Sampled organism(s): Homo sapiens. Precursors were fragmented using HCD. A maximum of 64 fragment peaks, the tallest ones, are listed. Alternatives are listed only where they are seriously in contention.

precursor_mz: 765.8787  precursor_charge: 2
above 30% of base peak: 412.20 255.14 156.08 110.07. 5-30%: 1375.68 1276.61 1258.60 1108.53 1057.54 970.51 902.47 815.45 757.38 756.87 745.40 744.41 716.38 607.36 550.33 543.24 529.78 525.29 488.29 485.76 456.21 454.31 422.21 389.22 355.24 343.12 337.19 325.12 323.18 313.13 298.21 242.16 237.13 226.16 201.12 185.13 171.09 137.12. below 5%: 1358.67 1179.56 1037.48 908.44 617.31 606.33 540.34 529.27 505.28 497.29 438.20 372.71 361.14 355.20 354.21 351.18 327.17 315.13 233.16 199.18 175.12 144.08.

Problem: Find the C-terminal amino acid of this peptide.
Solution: H = histidine.

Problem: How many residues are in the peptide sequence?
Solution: It contains 15 residues.

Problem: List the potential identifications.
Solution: ESGSLSPEHGPVVVH - high

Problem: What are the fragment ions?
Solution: 110.07 -> imm(H), 156.08 -> y_1, 201.12 -> internal SL, 237.13 -> y_2-H2O, 255.14 -> y_2, 298.21 -> internal VVV, 343.12 -> b_4-H2O, 354.21 -> y_3, 361.14 -> b_4, 372.71 -> y_7++, 456.21 -> b_5-H2O, 485.76 -> y_9++, 529.27 -> y_10++, 529.78 -> y_10++ isotope, 543.24 -> b_6-H2O, 550.33 -> y_5, 607.36 -> y_6, 617.31 -> internal PEHGPV, 744.41 -> y_7, 756.87 -> p-H2O++, 757.38 -> p-H2O++ isotope, 970.51 -> y_9, 1057.54 -> y_10, 1258.60 -> b_13-H2O, 1276.61 -> b_13, 1375.68 -> b_14

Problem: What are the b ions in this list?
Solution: b4, b13 and b14.